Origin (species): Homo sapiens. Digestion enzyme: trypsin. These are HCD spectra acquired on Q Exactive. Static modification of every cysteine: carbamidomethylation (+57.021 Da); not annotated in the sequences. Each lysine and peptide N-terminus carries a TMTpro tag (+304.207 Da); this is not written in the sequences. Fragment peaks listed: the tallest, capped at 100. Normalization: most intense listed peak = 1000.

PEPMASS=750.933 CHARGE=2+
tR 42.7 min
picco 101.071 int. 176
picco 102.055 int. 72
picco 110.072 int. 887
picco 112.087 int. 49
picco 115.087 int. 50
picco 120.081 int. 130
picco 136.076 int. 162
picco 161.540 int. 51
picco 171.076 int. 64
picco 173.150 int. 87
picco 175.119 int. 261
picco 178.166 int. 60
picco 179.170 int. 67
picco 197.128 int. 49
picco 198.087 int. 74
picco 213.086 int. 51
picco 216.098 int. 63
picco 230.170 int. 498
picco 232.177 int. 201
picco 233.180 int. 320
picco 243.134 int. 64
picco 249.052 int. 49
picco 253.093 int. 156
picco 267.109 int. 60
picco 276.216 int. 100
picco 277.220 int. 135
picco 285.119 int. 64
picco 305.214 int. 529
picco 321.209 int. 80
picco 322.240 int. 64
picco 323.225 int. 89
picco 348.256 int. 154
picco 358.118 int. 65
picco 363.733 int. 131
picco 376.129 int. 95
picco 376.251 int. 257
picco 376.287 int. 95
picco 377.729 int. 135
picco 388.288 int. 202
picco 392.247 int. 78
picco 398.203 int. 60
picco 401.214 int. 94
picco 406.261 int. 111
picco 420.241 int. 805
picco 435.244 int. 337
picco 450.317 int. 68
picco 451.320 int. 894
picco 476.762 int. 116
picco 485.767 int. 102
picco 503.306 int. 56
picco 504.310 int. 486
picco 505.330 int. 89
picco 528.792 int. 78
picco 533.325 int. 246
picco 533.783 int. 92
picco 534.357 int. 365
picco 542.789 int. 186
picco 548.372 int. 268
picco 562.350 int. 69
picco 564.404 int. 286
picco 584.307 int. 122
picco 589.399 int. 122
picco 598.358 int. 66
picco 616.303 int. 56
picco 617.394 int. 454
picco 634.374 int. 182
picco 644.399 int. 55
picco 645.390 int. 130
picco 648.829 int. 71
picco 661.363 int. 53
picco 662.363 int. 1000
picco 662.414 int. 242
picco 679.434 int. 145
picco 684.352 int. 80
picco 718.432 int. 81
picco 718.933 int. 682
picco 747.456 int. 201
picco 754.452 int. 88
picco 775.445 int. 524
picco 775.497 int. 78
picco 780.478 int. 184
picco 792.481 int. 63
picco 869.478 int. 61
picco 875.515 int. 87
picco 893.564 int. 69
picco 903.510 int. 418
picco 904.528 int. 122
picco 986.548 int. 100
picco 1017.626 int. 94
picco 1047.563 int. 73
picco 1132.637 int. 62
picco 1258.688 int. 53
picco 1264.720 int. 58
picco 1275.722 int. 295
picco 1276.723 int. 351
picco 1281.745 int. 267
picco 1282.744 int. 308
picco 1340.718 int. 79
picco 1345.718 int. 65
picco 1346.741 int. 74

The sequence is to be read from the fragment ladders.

The precursor at m/z 750.933 with charge 2+ has a neutral mass of 1499.851 Da.

We read the b series from the N-terminus, starting from a proton (1.007):
b1 420.241: +419.234 = D with the terminal +304.21
b2 533.325: +113.084 = L/I
b3 662.363: +129.038 = E
b4 775.445: +113.082 = L/I
b5 903.510: +128.065 = Q
How far from the last b ion to MH+ minus water? 579.34 = tentatively K(+304.21) + M(+15.99), order unknown

Sequence with mass gaps: DLELQ(579.34 Da). L is written for L/I.

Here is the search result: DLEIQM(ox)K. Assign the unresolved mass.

579.34: M(ox)K(tmtpro), 579.338 by calculation
The whole peptide comes to 1499.851 Da, against 1499.851 measured.

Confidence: probable, 95%
What each peak is: 101.07 = imm Q, 102.06 = imm E, 305.21 = whole tag, 392.25 = a1, 420.24 = b1, 451.32 = y1, 505.33 = a2, 533.33 = b2, 534.36 = y2-CH4SO, 598.36 = y2, 634.37 = a3, 662.36 = b3, 662.41 = y3-CH4SO, 718.93 = precursor-CH4SO²⁺, 747.46 = a4, 775.45 = b4, 775.50 = y4-CH4SO, 875.52 = a5, 903.51 = b5, 986.55 = b6-CH4SO, 1017.63 = y6-CH4SO